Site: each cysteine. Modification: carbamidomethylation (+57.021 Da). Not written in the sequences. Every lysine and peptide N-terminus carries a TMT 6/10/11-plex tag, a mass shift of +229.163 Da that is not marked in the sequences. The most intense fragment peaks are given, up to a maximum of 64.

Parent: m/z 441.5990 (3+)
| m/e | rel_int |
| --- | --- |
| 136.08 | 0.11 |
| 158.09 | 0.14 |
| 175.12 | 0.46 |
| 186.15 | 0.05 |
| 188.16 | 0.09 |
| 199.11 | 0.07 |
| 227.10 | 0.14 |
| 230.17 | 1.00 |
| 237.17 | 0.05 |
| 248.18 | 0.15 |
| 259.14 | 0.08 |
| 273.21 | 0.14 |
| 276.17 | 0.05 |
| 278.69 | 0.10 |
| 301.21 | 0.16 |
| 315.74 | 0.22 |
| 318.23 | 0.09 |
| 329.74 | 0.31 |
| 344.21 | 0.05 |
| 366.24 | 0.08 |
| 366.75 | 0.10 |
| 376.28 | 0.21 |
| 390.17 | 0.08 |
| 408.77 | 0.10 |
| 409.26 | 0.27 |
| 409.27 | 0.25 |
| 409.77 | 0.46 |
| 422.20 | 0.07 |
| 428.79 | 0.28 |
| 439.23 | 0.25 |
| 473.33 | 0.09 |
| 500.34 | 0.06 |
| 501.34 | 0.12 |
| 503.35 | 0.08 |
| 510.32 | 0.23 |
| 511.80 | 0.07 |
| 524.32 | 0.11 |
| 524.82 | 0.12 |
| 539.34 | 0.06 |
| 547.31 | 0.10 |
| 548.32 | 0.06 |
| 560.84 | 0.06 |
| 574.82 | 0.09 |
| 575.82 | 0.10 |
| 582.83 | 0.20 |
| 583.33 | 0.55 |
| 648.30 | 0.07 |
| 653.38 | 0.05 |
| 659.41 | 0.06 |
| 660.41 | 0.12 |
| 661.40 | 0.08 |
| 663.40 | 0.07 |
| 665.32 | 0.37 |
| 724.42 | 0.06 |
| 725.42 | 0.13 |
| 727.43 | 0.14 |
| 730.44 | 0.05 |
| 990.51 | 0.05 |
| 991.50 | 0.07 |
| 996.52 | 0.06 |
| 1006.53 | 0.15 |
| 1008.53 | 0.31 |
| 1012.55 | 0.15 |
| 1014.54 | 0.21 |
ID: AKPEYTR
P(correct): 0.98
Elemental formula: C54[13C]8H101N13[15N]2O16 | Precursor error: -0.6 ppm | Explained intensity: 36% | Measured neutral mass: 1321.775 Da | Order not shown by the fragments: P3-E4
Peak labels: Y immonium at 136.08; y1-NH3 at 158.09; y1 at 175.12; tag ion at 230.17; y2-NH3 at 259.14; a1 at 273.21; y2 at 276.17; b1 at 301.21; b2(2+) at 329.74; int(PEY) at 390.17; y3-NH3 at 422.20; y3 at 439.23; y6(2+) at 511.80; b5(2+) at 524.32; b5(2+) 13C at 524.82; y5-NH3 at 648.30; y5 at 665.32

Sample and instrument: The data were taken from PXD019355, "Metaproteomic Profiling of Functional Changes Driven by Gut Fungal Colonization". This one is from Mus musculus. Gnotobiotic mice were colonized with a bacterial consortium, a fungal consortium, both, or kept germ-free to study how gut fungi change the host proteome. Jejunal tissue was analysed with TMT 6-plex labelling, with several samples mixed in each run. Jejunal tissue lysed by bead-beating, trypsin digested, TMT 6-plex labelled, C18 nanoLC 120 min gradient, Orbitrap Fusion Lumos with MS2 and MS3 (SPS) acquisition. Sample conditions: material: jejunal tissue. Digestion was done with trypsin. The instrument in this experiment was Orbitrap Fusion Lumos; ions were fragmented by HCD.